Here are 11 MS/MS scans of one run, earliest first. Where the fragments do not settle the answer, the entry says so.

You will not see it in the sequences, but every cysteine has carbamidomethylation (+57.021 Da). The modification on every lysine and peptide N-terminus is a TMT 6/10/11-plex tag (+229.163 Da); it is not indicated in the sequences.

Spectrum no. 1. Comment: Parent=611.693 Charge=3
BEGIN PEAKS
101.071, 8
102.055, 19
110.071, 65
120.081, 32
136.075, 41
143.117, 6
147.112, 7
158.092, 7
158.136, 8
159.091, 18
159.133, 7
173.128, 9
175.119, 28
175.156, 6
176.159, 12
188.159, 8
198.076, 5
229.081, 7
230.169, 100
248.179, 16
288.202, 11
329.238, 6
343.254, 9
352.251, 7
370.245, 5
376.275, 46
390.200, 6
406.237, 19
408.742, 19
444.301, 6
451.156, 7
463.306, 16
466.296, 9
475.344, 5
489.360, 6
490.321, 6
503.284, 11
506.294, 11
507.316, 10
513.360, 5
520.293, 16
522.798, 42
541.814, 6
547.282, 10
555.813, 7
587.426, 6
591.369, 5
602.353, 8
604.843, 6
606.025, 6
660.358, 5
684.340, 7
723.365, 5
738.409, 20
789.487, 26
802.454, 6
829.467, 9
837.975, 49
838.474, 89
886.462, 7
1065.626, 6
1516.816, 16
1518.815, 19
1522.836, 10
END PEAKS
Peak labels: [(376.28, "y_1"), (463.31, "y_2"), (522.80, "y_7 2+"), (587.43, "b_1"), (789.49, "b_3"), (520.29, "b_5 2+"), (555.81, "b_6 2+"), (120.08, "immonium F"), (230.17, "intact tag")]
Peptide call: KSDVEAIFSK with a sodium ion in place of a proton (+21.982 Da) (unlocalised)
Reliability: fairly confident, 90%

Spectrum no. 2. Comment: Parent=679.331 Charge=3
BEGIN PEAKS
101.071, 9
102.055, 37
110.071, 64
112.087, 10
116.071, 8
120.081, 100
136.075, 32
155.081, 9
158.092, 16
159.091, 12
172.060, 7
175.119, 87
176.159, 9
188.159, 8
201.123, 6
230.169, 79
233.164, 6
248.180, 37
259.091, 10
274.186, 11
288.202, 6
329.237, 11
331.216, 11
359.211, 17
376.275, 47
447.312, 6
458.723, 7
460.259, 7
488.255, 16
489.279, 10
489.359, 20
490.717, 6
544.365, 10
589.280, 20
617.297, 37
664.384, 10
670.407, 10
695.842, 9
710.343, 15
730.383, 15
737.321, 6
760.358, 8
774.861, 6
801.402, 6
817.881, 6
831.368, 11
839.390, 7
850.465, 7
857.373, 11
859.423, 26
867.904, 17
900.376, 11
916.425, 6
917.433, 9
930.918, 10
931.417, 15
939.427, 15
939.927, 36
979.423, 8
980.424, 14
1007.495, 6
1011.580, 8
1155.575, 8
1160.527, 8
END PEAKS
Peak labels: [(175.12, "y_1"), (274.19, "y_2"), (489.28, "y_4"), (589.28, "y_9 2+"), (710.34, "y_11 2+"), (774.86, "y_12 2+"), (839.39, "y_13 2+"), (359.21, "b_1"), (488.26, "b_2"), (617.30, "b_3"), (730.38, "b_4"), (859.42, "b_5"), (158.09, "y_1-NH3"), (737.32, "y_6-NH3"), (900.38, "y_7-NH3"), (1160.53, "y_9-NH3"), (331.22, "a_1"), (460.26, "a_2"), (201.12, "int(TV)"), (259.09, "int(EE)"), (102.06, "immonium E"), (112.09, "immonium R-NH3"), (120.08, "immonium F"), (136.08, "immonium Y"), (230.17, "intact tag")]
Peptide call: EEEIEFLYNENTVR plus a sodium ion in place of a proton (+21.982 Da), site not determined
Reliability: fairly confident, 90%

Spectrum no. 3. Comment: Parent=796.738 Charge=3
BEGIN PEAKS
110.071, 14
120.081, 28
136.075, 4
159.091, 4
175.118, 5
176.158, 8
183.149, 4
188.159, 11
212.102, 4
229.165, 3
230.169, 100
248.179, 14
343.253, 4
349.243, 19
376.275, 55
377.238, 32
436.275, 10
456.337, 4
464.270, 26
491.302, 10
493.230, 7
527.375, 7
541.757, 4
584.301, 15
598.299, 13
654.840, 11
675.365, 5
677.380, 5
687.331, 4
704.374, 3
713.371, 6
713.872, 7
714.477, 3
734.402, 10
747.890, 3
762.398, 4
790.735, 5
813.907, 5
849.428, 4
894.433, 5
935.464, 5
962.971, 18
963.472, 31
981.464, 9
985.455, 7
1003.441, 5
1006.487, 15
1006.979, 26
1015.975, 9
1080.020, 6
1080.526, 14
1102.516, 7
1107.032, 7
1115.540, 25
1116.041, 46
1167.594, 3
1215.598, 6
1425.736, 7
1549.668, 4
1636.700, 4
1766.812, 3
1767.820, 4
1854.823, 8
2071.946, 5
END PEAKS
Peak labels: no ion series assigned
Peptide call: unassigned

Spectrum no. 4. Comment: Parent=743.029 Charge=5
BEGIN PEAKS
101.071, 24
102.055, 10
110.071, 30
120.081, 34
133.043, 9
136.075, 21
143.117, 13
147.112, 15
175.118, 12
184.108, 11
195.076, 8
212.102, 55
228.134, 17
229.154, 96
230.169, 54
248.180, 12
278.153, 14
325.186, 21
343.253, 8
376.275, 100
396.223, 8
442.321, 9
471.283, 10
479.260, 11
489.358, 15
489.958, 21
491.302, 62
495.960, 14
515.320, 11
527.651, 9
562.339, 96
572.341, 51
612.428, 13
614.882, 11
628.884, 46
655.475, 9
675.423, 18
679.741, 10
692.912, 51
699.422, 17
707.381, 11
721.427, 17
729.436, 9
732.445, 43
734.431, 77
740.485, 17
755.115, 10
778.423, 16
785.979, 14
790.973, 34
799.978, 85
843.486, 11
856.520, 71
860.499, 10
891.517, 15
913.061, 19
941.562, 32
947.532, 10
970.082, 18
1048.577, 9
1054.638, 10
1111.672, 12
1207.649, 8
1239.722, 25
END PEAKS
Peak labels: [(376.28, "y_1"), (491.30, "y_2"), (562.34, "y_3"), (675.42, "y_4"), (732.45, "y_5"), (860.50, "y_6"), (947.53, "y_7"), (1048.58, "y_8"), (515.32, "b_5 2+"), (572.34, "b_6 2+"), (628.88, "b_7 2+"), (692.91, "b_8 2+"), (799.98, "b_10 2+"), (856.52, "b_11 2+"), (913.06, "b_12 2+"), (970.08, "b_13 2+"), (1239.72, "b_7-NH3"), (734.43, "b_9-H2O 2+"), (790.97, "b_10-H2O 2+"), (184.11, "int(NP-CO)"), (212.10, "int(NP)"), (228.13, "int(NI)"), (325.19, "int(INP)"), (729.44, "int(LKEE)"), (101.07, "immonium Q"), (102.06, "immonium E"), (230.17, "intact tag")]
Peptide call: ALKEENIQTLLINPN(deam)IATVQTSQGLADK
Reliability: tentative, 55%
Other possibilities: ALKEENIQTLLINPNIATVQTSQGLADK isolated at M+1, doubtful, 15%; ALKEENIQTLLINPNIATVQ(deam)TSQGLADK, doubtful, 15%

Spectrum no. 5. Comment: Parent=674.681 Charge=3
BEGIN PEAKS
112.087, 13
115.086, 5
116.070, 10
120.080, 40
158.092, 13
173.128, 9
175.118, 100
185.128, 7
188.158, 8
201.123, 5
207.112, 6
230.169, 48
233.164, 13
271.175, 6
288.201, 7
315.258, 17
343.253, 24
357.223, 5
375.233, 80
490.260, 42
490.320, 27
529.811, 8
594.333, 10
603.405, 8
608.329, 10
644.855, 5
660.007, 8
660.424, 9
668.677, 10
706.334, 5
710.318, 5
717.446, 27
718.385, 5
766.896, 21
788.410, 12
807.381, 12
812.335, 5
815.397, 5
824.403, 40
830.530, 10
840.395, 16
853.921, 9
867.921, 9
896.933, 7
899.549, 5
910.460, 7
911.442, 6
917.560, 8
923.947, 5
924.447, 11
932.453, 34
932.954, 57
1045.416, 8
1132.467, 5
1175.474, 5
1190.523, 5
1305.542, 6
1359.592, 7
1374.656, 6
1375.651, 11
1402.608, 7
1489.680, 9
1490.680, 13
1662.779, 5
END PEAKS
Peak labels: [(175.12, "y_1"), (288.20, "y_2"), (375.23, "y_3"), (490.26, "y_4"), (706.33, "y_6"), (807.38, "y_7"), (710.32, "y_13 2+"), (840.40, "y_15 2+"), (343.25, "b_1"), (490.32, "b_2"), (603.41, "b_3"), (660.42, "b_4"), (717.45, "b_5"), (830.53, "b_6"), (917.56, "b_7"), (158.09, "y_1-NH3"), (271.18, "y_2-NH3"), (357.22, "y_3-H2O"), (1175.47, "y_10-NH3"), (1402.61, "y_13-NH3"), (899.55, "b_7-H2O"), (315.26, "a_1"), (668.68, "prec-H2O 3+"), (173.13, "int(LS-CO)"), (201.12, "int(LS)"), (112.09, "immonium R-NH3"), (120.08, "immonium F"), (230.17, "intact tag")]
Peptide call: LFIGGLSFETTDDSLR plus a sodium ion in place of a proton (+21.982 Da), site not determined
Reliability: fairly confident, 90%

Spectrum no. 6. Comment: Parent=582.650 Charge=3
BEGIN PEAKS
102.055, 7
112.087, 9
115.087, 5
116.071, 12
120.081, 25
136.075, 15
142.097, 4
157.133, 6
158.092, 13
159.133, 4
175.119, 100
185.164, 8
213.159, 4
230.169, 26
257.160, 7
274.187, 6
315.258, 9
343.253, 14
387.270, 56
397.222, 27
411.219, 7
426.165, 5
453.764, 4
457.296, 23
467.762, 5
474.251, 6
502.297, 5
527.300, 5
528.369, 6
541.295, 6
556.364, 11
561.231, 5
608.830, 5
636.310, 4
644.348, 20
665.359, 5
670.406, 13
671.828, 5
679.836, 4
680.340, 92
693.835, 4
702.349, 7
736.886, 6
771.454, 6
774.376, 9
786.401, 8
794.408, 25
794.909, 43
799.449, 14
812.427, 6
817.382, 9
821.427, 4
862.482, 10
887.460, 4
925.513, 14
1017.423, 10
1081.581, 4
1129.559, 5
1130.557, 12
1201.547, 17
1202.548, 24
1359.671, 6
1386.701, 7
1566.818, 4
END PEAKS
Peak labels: [(175.12, "y_1"), (274.19, "y_2"), (387.27, "y_3"), (502.30, "y_4"), (665.36, "y_5"), (812.43, "y_6"), (925.51, "y_7"), (702.35, "y_11 2+"), (343.25, "b_1"), (457.30, "b_2"), (556.36, "b_3"), (670.41, "b_4"), (821.43, "b_5"), (1081.58, "b_7"), (1359.67, "b_9"), (158.09, "y_1-NH3"), (257.16, "y_2-NH3"), (693.84, "y_11-NH3 2+"), (315.26, "a_1"), (528.37, "a_3"), (185.16, "int(LV-CO)"), (213.16, "int(LV)"), (426.17, "int(FYD)"), (112.09, "immonium R-NH3"), (120.08, "immonium F"), (136.08, "immonium Y"), (230.17, "intact tag")]
Peptide call: INVNEIFYDLVR with a sodium ion in place of a proton (+21.982 Da) (unlocalised)
Reliability: fairly confident, 90%

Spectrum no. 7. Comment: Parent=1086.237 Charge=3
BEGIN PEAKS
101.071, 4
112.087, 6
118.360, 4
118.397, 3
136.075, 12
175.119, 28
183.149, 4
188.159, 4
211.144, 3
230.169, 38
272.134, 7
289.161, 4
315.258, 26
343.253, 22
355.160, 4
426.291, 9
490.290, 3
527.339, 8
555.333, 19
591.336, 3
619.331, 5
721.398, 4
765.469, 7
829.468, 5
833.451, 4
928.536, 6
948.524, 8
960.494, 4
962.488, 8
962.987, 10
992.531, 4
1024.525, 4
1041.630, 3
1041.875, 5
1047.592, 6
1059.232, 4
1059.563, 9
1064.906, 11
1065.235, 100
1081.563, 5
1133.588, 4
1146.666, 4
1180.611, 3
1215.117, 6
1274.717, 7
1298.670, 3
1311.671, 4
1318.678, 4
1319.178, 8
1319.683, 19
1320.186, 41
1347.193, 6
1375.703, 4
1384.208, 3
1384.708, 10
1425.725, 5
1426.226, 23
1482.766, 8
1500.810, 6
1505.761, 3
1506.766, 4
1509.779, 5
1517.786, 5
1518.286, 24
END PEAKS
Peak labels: [(175.12, "y_1"), (289.16, "y_2"), (721.40, "y_6"), (948.52, "y_9"), (1047.59, "y_10"), (1146.67, "y_11"), (1274.72, "y_12"), (962.49, "y_17 2+"), (1319.68, "y_23 2+"), (1384.21, "y_24 2+"), (343.25, "b_1"), (490.29, "b_2"), (619.33, "b_3"), (829.47, "b_5"), (992.53, "b_6"), (272.13, "y_2-NH3"), (1505.76, "y_14-NH3"), (1375.70, "y_24-NH3 2+"), (426.29, "b_2-CH4SO"), (555.33, "b_3-CH4SO"), (765.47, "b_5-CH4SO"), (928.54, "b_6-CH4SO"), (315.26, "a_1"), (591.34, "a_3"), (1064.91, "prec-CH4SO 3+"), (101.07, "immonium Q"), (112.09, "immonium R-NH3"), (136.08, "immonium Y"), (230.17, "intact tag"), (962.99, "y_17 2+ iso1"), (1320.19, "y_23 2+ iso1"), (1384.71, "y_24 2+ iso1"), (1506.77, "y_14-NH3 iso1")]
Peptide call: LM(ox)EPIYLVEIQCPEQVVGGIYGVLNR + a sodium ion in place of a proton (+21.982 Da) (site open)
Reliability: fairly confident, 90%

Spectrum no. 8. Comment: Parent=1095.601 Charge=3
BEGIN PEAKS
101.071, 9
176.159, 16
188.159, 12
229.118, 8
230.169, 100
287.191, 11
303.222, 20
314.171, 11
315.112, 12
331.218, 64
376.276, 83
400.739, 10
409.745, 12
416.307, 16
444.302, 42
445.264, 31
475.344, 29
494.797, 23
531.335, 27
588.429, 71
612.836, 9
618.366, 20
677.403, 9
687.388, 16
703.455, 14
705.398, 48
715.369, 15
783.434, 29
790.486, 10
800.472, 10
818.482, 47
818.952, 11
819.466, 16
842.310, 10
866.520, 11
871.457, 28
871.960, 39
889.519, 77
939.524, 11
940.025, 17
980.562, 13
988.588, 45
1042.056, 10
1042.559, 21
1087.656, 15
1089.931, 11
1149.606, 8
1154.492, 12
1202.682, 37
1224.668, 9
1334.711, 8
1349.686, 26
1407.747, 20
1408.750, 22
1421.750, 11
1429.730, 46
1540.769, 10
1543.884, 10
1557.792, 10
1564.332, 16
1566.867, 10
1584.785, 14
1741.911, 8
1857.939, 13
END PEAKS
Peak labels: no ion series assigned
Peptide call: unidentified

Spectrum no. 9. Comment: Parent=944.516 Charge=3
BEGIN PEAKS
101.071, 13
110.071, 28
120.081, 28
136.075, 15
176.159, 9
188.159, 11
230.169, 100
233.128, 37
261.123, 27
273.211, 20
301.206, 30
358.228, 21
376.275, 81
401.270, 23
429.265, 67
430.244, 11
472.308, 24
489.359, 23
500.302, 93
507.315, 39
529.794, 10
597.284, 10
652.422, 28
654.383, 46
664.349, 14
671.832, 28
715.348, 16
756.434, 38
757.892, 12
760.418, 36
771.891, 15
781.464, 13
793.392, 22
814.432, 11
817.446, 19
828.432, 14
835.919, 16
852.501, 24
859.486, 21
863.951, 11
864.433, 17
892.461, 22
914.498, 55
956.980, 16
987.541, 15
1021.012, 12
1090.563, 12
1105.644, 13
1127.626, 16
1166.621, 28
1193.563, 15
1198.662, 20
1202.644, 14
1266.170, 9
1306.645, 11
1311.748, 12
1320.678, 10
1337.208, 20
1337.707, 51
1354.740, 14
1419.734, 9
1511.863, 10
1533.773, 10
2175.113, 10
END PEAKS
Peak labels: no ion series assigned
Peptide call: no confident match

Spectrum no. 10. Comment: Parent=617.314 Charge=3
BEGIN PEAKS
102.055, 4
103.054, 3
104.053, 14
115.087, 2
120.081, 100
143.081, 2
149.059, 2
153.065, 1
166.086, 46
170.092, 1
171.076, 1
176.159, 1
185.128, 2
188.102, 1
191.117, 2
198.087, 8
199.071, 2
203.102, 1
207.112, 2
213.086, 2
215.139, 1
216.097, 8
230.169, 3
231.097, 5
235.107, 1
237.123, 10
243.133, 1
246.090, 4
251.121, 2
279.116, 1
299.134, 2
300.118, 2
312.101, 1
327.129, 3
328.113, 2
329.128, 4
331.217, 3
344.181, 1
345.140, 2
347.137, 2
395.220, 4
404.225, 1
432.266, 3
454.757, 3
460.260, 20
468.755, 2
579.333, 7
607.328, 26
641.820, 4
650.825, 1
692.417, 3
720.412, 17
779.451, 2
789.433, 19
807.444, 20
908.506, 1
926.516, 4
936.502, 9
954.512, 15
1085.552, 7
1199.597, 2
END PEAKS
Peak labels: [(166.09, "y_1"), (237.12, "y_2"), (331.22, "b_1"), (460.26, "b_2"), (607.33, "b_3"), (720.41, "b_4"), (807.44, "b_5"), (954.51, "b_6"), (1085.55, "b_7"), (1199.60, "b_8"), (789.43, "b_5-H2O"), (936.50, "b_6-H2O"), (432.27, "a_2"), (579.33, "a_3"), (692.42, "a_4"), (779.45, "a_5"), (926.52, "a_6"), (115.09, "int(AA-CO)"), (143.08, "int(AA)"), (185.13, "int(LA)"), (188.10, "int(NT-CO)"), (198.09, "int(NT-H2O)"), (203.10, "int(TE-CO)"), (207.11, "int(SF-CO)"), (213.09, "int(TE-H2O)"), (215.14, "int(EL-CO)"), (216.10, "int(NT)"), (231.10, "int(TE)"), (235.11, "int(SF)"), (243.13, "int(EL)"), (246.09, "int(MN)"), (251.12, "int(FM-CO)"), (279.12, "int(FM)"), (327.13, "int(NTE-H2O)"), (329.13, "int(MNT-H2O)"), (344.18, "int(TEL)"), (345.14, "int(NTE)"), (347.14, "int(MNT)"), (102.06, "immonium E"), (104.05, "immonium M"), (120.08, "immonium F"), (230.17, "intact tag")]
Peptide call: TEFLSFMNTELAAF
Reliability: confident, 99%
Modified residues: only the fixed ones | Elemental formula: C83[13C]4H129N16[15N]O25S | Monoisotopic mass: 1848.9171 Da | Backbone bonds with an ion: 10 of 13 | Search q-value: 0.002 | Cleavage: one end was not made by the enzyme

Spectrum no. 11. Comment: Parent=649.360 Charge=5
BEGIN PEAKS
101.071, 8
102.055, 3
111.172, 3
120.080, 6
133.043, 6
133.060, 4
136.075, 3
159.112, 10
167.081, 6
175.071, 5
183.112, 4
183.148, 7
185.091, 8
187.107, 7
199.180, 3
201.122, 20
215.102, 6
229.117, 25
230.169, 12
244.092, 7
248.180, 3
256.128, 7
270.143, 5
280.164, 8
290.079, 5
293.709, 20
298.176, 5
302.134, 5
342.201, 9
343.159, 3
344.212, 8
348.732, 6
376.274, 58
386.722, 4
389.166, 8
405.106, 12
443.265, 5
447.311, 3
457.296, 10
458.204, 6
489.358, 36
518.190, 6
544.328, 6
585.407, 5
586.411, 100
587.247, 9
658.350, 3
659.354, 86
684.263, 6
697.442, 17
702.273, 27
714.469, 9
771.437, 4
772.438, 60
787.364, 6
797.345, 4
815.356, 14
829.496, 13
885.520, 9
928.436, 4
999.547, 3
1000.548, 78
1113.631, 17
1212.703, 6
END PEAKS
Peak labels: [(376.27, "y_1"), (489.36, "y_2"), (586.41, "y_3"), (293.71, "y_3 2+"), (714.47, "y_4"), (829.50, "y_5"), (344.21, "b_1"), (457.30, "b_2"), (544.33, "b_3"), (659.35, "b_4"), (772.44, "b_5"), (885.52, "b_6"), (1000.55, "b_7"), (1113.63, "b_8"), (1212.70, "b_9"), (697.44, "y_4-NH3"), (159.11, "int(SV-CO)"), (167.08, "int(PS-H2O)"), (175.07, "int(SS)"), (183.11, "int(LS-H2O)"), (185.09, "int(PS)"), (187.11, "int(SV)"), (201.12, "int(LS)"), (215.10, "int(VD)"), (229.12, "int(DL)"), (244.09, "int(DQ)"), (280.16, "int(PSL-H2O)"), (290.08, "int(CE)"), (298.18, "int(PSL)"), (302.13, "int(SVD)"), (342.20, "int(DLI)"), (343.16, "int(VDQ)"), (389.17, "int(SSVD)"), (405.11, "int(CED)"), (458.20, "int(PSLC)"), (518.19, "int(LCED)"), (587.25, "int(PSLCE)"), (702.27, "int(PSLCED)"), (101.07, "immonium Q"), (102.06, "immonium E"), (133.04, "immonium C(cam)"), (230.17, "intact tag")]
Peptide call: NLSDLIDLVPSLCEDLLSSVDQPLK isolated at M+1
Reliability: confident, 99%
Modified residues: only the fixed ones | Elemental formula: C137[13C]8H243N31[15N]2O47S | Monoisotopic mass: 3240.7569 Da | Backbone bonds with an ion: 14 of 24 | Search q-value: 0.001

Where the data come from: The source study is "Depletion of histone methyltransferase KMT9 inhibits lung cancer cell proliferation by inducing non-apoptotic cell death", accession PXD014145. Species sampled: Homo sapiens. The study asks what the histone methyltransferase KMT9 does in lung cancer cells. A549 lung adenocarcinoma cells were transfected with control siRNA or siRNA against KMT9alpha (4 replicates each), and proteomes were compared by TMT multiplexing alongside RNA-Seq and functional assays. Recorded for this sample: strain: A549; material: cells; time: 3 days after transfection; medium: DMEM with 10% fetal calf serum; mixed conditions: siControl and siKMT9alpha knock-down, 4 replicates each. Proteins were cut into peptides with trypsin. Acquisition: HCD on Q Exactive.